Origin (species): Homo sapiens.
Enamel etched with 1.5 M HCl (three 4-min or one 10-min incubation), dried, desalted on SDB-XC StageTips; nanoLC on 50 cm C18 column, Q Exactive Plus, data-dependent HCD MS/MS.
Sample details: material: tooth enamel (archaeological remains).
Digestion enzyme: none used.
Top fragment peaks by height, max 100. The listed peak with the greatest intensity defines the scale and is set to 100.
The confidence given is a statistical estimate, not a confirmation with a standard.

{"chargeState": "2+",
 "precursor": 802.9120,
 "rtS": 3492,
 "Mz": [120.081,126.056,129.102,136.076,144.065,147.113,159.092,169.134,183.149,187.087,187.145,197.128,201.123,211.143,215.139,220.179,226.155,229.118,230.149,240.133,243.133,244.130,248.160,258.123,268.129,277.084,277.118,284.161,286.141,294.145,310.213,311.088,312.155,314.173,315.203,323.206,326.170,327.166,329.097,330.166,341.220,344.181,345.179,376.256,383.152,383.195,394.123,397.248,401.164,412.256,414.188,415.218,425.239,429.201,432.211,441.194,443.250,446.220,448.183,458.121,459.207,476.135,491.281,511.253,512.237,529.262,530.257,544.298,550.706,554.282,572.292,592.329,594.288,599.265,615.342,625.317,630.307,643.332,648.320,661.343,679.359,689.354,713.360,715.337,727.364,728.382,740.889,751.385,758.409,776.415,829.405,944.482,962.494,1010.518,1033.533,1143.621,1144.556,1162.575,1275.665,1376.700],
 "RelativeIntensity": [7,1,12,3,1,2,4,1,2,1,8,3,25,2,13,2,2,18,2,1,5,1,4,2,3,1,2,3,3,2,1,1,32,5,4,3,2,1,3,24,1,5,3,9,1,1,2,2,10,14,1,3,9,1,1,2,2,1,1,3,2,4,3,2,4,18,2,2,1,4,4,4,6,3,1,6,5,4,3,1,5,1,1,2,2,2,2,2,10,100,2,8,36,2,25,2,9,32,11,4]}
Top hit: DLTLEAWPSTDKTK
Probability correct: 0.99
Alternatives: none
Modifications: none; Elemental formula: C71H113N17O25; Precursor error: +0.1 ppm; Backbone bonds with an ion: 12 of 13; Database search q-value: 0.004; Protein's organism: Homo sapiens; Precursor neutral mass: 1603.809 Da; Residues the ladder does not order: D1-L2
Identified fragments: y(1) +K at 147.113 | y(2) +T at 248.160 | y(3) +K at 376.256 | y(4) +D at 491.281 | y(5) +T at 592.329 | y(6) +S at 679.359 | y(7) +P at 776.415 | y(8) +W at 962.494 | y(9) +A at 1033.533 | y(10) +E at 1162.575 | y(11) +L at 1275.665 | y(12) +T at 1376.700 | b(2) +DL at 229.118 | b(3) +T at 330.166 | b(4) +L at 443.250 | b(5) +E at 572.292 | b(6) +A at 643.332 | b(7) +W at 829.405 | y(1)-H2O at 129.102 | y(2)-H2O at 230.149 | y(7)-H2O at 758.409 | y(8)-H2O at 944.482 | y(10)-H2O at 1144.556 | b(3)-H2O at 312.155 | b(4)-H2O at 425.239 | b(5)-H2O at 554.282 | b(6)-H2O at 625.317 | a(2) at 201.123 | a(5) at 544.298 | int(LT-CO) at 187.145 | int(LT-H2O) at 197.128 | int(LT) at 215.139 | int(LE) at 243.133 | int(DK) at 244.130 | int(AW) at 258.123 | int(PST-H2O) at 268.129 | int(PST) at 286.141 | int(LEA) at 314.173 | int(TLE-H2O) at 326.170 | int(TDK-H2O) at 327.166 | int(TLE) at 344.181 | int(TDK) at 345.179 | int(PSTD) at 401.164 | int(TLEA) at 415.218 | int(STDK) at 432.211 | int(PSTDK) at 529.262 | int(PSTDKT) at 630.307 | imm W at 159.092